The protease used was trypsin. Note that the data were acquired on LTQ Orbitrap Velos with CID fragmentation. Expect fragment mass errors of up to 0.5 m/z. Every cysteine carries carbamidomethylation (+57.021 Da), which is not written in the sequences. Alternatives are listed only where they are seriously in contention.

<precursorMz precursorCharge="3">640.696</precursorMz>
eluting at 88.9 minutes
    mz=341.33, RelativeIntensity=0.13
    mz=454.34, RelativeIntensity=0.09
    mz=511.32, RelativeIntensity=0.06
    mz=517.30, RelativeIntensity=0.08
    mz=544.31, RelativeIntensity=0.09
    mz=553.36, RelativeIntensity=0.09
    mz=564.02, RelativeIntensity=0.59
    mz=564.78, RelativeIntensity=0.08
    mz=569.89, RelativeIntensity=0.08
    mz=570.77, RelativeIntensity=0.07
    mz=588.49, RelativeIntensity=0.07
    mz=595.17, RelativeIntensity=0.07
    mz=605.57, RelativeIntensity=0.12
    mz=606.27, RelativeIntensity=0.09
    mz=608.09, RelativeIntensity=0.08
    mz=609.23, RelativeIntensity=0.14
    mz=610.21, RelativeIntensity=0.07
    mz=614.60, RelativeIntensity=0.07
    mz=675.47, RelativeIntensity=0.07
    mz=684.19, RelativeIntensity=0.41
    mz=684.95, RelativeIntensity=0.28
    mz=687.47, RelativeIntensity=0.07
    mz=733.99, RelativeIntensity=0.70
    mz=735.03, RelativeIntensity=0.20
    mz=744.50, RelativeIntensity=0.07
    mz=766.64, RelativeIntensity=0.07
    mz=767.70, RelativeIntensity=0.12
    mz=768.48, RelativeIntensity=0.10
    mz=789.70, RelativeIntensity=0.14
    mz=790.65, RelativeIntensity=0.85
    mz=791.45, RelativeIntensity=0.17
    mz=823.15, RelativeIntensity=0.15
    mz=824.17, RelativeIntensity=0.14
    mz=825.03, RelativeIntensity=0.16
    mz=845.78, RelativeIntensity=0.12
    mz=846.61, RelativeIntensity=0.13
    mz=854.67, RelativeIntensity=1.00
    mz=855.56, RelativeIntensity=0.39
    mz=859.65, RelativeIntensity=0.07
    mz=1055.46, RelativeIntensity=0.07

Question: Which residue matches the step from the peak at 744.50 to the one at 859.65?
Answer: Taking the difference yields 115.15, in agreement with aspartate (D), residue mass 115.03.

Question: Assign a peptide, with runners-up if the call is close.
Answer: VIQIVINR[Label:13C(6)15N(4)]DDVQGYAAK[Label:13C(6)15N(2)] (0.99)

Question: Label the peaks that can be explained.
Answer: {"341.33": "b_3", "454.34": "b_4", "517.30": "y_5", "553.36": "b_5", "608.09": "y_16^3+", "675.47": "y_12-H2O^2+", "684.19": "y_12^2+", "733.99": "y_13^2+", "744.50": "y_7", "790.65": "y_14^2+", "854.67": "y_15^2+", "859.65": "y_8"}

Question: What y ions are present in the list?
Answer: y5, y7, y8, y12, y13, y14, y15 and y16.

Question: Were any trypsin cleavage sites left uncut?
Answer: No missed sites.

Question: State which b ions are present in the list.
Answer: b3, b4 and b5.